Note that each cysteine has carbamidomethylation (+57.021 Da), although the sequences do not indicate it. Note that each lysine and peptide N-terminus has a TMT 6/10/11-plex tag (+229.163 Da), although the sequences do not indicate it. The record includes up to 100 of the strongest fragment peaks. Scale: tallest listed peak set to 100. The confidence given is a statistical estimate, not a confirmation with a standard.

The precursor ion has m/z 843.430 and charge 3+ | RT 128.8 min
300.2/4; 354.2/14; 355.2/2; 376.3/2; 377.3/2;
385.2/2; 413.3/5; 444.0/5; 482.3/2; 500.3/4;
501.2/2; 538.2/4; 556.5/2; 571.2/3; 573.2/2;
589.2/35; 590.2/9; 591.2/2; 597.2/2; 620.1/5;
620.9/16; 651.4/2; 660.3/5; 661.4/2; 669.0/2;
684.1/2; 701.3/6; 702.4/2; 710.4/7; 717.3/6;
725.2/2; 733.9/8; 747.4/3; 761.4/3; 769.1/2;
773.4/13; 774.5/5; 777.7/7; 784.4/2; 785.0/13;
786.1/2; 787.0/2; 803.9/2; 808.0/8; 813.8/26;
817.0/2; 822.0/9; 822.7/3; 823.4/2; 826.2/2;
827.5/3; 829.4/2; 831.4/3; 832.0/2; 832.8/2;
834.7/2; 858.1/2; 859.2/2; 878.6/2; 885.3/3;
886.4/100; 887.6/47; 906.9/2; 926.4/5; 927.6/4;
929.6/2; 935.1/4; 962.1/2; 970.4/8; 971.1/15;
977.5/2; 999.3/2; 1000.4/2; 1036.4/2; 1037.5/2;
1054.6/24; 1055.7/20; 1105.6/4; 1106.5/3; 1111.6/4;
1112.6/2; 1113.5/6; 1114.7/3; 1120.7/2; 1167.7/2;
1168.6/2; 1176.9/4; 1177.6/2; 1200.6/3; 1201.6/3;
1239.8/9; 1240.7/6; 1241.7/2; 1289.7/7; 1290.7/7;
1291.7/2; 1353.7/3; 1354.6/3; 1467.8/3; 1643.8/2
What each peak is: 589.2 y6 | 717.3 y8 +GA | 1105.6 y11 +PYQ | 1289.7 y13 +PS | 773.4 b5 | 886.4 b6 +L | 1111.6 b8 +PQ | 1239.8 b9 +Q | 827.5 y9-H2O | 590.2 y6+i | 774.5 b5+i | 887.6 b6+i | 1106.5 y11+i | 1112.6 b8+i | 1240.7 b9+i
Top hit: ETEALLPQQPSPYQGAPSDLSA 90%
Mods: only the fixed ones; Calculated monoisotopic mass: 2527.2645 Da; Matched intensity: 41%; Cleavages seen: 7 of 21; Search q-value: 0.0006; Source protein: Integral membrane protein (PAPYR_4667, A0ABQ8ULN5)

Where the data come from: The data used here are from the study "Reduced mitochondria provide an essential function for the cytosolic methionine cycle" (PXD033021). This sample is of Paratrimastix pyriformis origin. The sample: material: cells; tmt channels: differential centrifugation subcellular fractions (LOPIT). Digest: trypsin. Acquisition details: instrument Orbitrap Fusion, fragmentation CID. Fragment m/z values are accurate only to about 0.5.